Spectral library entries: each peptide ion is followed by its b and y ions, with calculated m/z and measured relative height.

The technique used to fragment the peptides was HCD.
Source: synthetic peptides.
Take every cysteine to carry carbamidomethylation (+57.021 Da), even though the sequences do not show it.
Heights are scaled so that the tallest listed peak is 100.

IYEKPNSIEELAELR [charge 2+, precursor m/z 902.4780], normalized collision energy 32
175.12 [8] y(1)
277.15 [41] b(2)
288.20 [18] y(2)
406.20 [15] b(3)
417.25 [3] y(3)
488.28 [5] y(4)
534.29 [2] b(4)
601.37 [7] y(5)
631.34 [1] b(5)
635.84 [8] y(11) 2+
699.88 [21] y(12) 2+
730.41 [7] y(6)
745.39 [1] b(6)
764.40 [5] y(13) 2+
832.42 [1] b(7)
845.94 [5] y(14) 2+
859.45 [10] y(7)
945.50 [1] b(8)
972.54 [5] y(8)
1059.57 [7] y(9)
1074.55 [1] b(9)
1173.61 [6] y(10)
1203.59 [1] b(10)
1270.66 [100] y(11)
1316.67 [1] b(11)
1387.71 [1] b(12)
1398.76 [4] y(12)
1516.75 [1] b(13)
1527.80 [4] y(13)
1629.84 [1] b(14)
1690.86 [1] y(14)

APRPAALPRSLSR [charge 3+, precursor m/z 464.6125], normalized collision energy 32
169.10 [8] b(2)
175.12 [34] y(1)
262.15 [4] y(2)
282.67 [6] b(6) 2+
325.20 [8] b(3)
358.21 [5] y(6) 2+
375.24 [3] y(3)
462.27 [16] y(4)
465.79 [9] b(9) 2+
493.29 [5] b(5)
534.32 [100] y(10) 2+
564.33 [50] b(6)
565.84 [6] b(11) 2+
609.36 [18] b(12) 2+
618.37 [22] y(5)
677.41 [23] b(7)

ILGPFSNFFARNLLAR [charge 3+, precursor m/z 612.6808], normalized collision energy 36
175.12 [28] y(1)
227.18 [14] b(2)
246.16 [2] y(2)
611.35 [7] y(10) 2+
654.86 [26] y(11) 2+
728.40 [34] y(12) 2+
729.39 [3] b(7)
776.92 [19] y(13) 2+
805.43 [100] y(14) 2+
861.98 [29] y(15) 2+

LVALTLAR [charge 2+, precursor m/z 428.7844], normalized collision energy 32
175.12 [9] y(1)
213.16 [24] b(2)
230.65 [1] y(4) 2+
246.16 [2] y(2)
284.20 [7] b(3)
287.19 [1] y(5) 2+
359.24 [4] y(3)
397.28 [1] b(4)
460.29 [19] y(4)
498.33 [1] b(5)
573.37 [17] y(5)
644.41 [100] y(6)
743.48 [11] y(7)

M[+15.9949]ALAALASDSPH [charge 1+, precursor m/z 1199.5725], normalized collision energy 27
156.08 [23] y(1)
219.08 [4] b(2)
253.13 [56] y(2)
332.16 [12] b(3)
340.16 [35] y(3)
403.20 [20] b(4)
455.19 [28] y(4)
474.24 [43] b(5)
542.22 [100] y(5)
587.32 [46] b(6)
613.26 [94] y(6)
658.36 [47] b(7)
726.34 [52] y(7)
745.39 [13] b(8)
797.38 [44] y(8)
860.42 [36] b(9)
868.42 [31] y(9)
947.45 [69] b(10)
981.50 [25] y(10)
1044.50 [8] b(11)
1052.54 [7] y(11)

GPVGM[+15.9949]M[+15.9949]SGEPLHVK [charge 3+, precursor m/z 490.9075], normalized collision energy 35
147.11 [18] y(1)
155.08 [69] b(2)
192.12 [1] y(3) 2+
246.18 [17] y(2)
254.15 [13] b(3)
297.19 [50] y(5) 2+
311.17 [4] b(4)
383.24 [36] y(3)
433.74 [1] y(8) 2+
458.21 [17] b(5)
496.32 [14] y(4)
507.26 [6] y(9) 2+
580.78 [4] y(10) 2+
593.38 [100] y(5)
605.24 [5] b(6)
609.29 [9] y(11) 2+
658.82 [5] y(12) 2+
692.27 [2] b(7)
722.42 [5] y(6)
749.30 [7] b(8)
779.44 [16] y(7)
866.47 [14] y(8)
878.34 [2] b(9)
1013.51 [5] y(9)

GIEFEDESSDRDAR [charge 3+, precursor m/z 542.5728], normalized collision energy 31
171.11 [26] b(2)
175.12 [6] y(1)
246.16 [63] y(2)
259.15 [4] y(4) 2+
300.16 [6] b(3)
360.18 [2] y(6) 2+
361.18 [2] y(3)
403.69 [9] y(7) 2+
447.22 [1] b(4)
468.21 [22] y(8) 2+
517.28 [3] y(4)
525.73 [25] y(9) 2+
590.25 [31] y(10) 2+
663.78 [67] y(11) 2+
691.29 [1] b(6)
728.30 [100] y(12) 2+

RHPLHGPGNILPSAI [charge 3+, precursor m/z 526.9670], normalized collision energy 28
132.10 [23] y(1)
203.14 [10] y(2)
290.17 [2] y(3)
294.17 [6] b(2)
349.70 [1] b(6) 2+
387.22 [24] y(4)
398.22 [2] b(7) 2+
426.73 [1] b(8) 2+
483.75 [40] b(9) 2+
504.30 [5] b(4)
540.30 [100] b(10) 2+
596.84 [83] b(11) 2+
641.36 [8] b(5)
643.37 [1] y(13) 2+
645.36 [4] b(12) 2+
688.88 [11] b(13) 2+
698.38 [5] b(6)
724.40 [8] b(14) 2+
966.50 [1] b(9)
1079.59 [2] b(10)
1192.67 [4] b(11)

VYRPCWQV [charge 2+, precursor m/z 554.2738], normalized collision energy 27
118.09 [19] y(1)
246.14 [13] y(2)
263.14 [10] b(2)
419.24 [80] b(3)
431.71 [48] b(6) 2+
495.73 [100] b(7) 2+
676.32 [64] b(5)
689.31 [27] y(5)
845.41 [24] y(6)
862.40 [77] b(6)
990.46 [55] b(7)
1008.47 [15] y(7)

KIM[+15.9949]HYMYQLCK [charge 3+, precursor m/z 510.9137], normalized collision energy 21
147.11 [18] y(1)
242.19 [2] b(2)
263.64 [13] b(4) 2+
307.14 [14] y(2)
345.18 [38] b(5) 2+
356.18 [11] y(5) 2+
410.70 [65] b(6) 2+
420.23 [17] y(3)
421.70 [8] y(6) 2+
492.23 [29] b(7) 2+
503.23 [40] y(7) 2+
526.28 [62] b(4)
548.29 [30] y(4)
556.26 [26] b(8) 2+
571.76 [7] y(8) 2+
612.80 [21] b(9) 2+
645.28 [16] y(9) 2+
689.34 [17] b(5)
692.81 [18] b(10) 2+
701.82 [46] y(10) 2+
711.35 [100] y(5)
820.38 [6] b(6)
842.39 [41] y(6)
983.45 [4] b(7)
1005.45 [7] y(7)

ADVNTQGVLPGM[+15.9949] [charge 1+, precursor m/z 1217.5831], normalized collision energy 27
166.05 [3] y(1)
223.07 [7] y(2)
286.14 [2] b(3)
320.13 [100] y(3)
400.18 [5] b(4)
433.21 [94] y(4)
501.23 [10] b(5)
532.28 [3] y(5)
589.30 [7] y(6)
629.29 [12] b(6)
686.31 [25] b(7)
717.36 [7] y(7)
785.38 [61] b(8)
818.41 [3] y(8)
898.46 [65] b(9)
995.52 [2] b(10)
1052.54 [4] b(11)

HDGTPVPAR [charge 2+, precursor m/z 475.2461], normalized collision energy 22
175.12 [10] y(1)
253.09 [70] b(2)
343.21 [9] y(3)
411.16 [70] b(4)
539.33 [100] y(5)
640.38 [9] y(6)
697.40 [81] y(7)
812.43 [82] y(8)

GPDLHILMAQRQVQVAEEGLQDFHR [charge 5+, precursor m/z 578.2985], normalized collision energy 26
155.08 [11] b(2)
175.12 [18] y(1)
230.13 [7] y(3) 2+
260.63 [4] b(5) 2+
270.11 [11] b(3)
287.64 [4] y(4) 2+
312.18 [15] y(2)
317.17 [8] b(6) 2+
351.67 [13] y(5) 2+
373.71 [13] b(7) 2+
383.19 [6] b(4)
401.19 [3] y(10) 3+
408.21 [9] y(6) 2+
436.72 [30] y(7) 2+
439.23 [6] b(8) 2+
454.24 [8] b(12) 3+
459.25 [23] y(3)
474.75 [4] b(9) 2+
487.27 [9] b(13) 3+
501.24 [30] y(8) 2+
520.25 [23] b(5)
529.95 [27] b(14) 3+
538.78 [3] b(10) 2+
562.98 [9] b(15) 3+
565.76 [46] y(9) 2+
574.27 [54] y(4)
586.65 [4] b(16) 3+
601.28 [76] y(10) 2+
604.64 [7] y(15) 3+
616.83 [3] b(11) 2+
633.34 [23] b(6)
647.33 [20] y(16) 3+
650.82 [42] y(11) 2+
671.01 [34] y(17) 3+
672.68 [9] b(18) 3+
680.86 [28] b(12) 2+
691.69 [3] b(19) 3+
702.33 [59] y(5)
714.69 [46] y(18) 3+
714.85 [7] y(12) 2+
730.40 [71] b(13) 2+
746.42 [16] b(7)
752.38 [32] y(19) 3+
790.08 [8] y(20) 3+
794.42 [100] b(14) 2+
815.42 [4] y(6)
843.96 [44] b(15) 2+
872.44 [32] y(7)
877.46 [9] b(8)
879.48 [15] b(16) 2+
944.00 [8] b(17) 2+
1001.48 [10] y(8)
1008.52 [7] b(18) 2+
1037.03 [7] b(19) 2+
1130.52 [7] y(9)
1201.56 [6] y(10)

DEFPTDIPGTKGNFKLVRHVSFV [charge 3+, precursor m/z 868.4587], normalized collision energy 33
118.09 [3] y(1)
245.08 [57] b(2)
265.15 [2] y(2)
392.15 [5] b(3)
588.31 [4] y(5)
744.42 [10] y(6)
765.95 [5] y(13) 2+
816.47 [5] y(14) 2+
843.48 [5] y(7)
844.98 [6] y(15) 2+
893.51 [100] y(16) 2+
950.05 [18] y(17) 2+
956.57 [13] y(8)
1007.57 [8] y(18) 2+
1058.09 [13] y(19) 2+
1084.66 [5] y(9)
1106.62 [26] y(20) 2+
1231.73 [3] y(10)
1402.80 [7] y(12)